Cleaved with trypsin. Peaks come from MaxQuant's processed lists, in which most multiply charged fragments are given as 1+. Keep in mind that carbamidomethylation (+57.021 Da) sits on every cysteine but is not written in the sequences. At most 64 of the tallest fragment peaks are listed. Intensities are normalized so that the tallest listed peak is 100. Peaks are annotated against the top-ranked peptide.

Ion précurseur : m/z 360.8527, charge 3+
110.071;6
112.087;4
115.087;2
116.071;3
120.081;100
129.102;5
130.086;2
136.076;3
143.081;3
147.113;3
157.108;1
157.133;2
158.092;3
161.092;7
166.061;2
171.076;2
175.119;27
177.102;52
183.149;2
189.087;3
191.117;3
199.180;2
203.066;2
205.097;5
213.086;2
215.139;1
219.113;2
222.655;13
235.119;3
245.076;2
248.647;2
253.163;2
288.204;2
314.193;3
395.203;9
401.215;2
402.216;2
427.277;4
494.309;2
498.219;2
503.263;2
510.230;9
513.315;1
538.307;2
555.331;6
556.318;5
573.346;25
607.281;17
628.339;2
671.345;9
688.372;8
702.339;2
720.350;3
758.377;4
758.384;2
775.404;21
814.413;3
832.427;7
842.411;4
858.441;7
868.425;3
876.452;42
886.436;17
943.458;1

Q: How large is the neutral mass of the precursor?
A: From (m/z − 1.00728) × 3 we get 1079.536 Da.

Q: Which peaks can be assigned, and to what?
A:
175.119  y1 +R
222.655  y3^2 +LR
573.346  y4 +E
688.372  y5 +D
775.404  y6 +S
876.452  y7 +T
205.097  b2 +GF
157.108  y1-H2O
158.092  y1-NH3
314.193  y2-NH3
427.277  y3-NH3
555.331  y4-H2O
556.318  y4-NH3
671.345  y5-NH3
758.377  y6-NH3
858.441  y7-H2O
503.263  y8-H2O^2
177.102  a2
161.092  int. TS-CO
171.076  int. TS-H2O
189.087  int. TS
203.066  int. SD
245.076  int. DE
112.087  imm. R-NH3
120.081  imm. F

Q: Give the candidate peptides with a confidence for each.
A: {"GFTSDELRR": "99%"}

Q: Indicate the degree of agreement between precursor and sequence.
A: A theoretical m/z of 360.8526 puts the error at +0.3 ppm.

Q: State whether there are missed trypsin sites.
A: Yes, 1: after R8.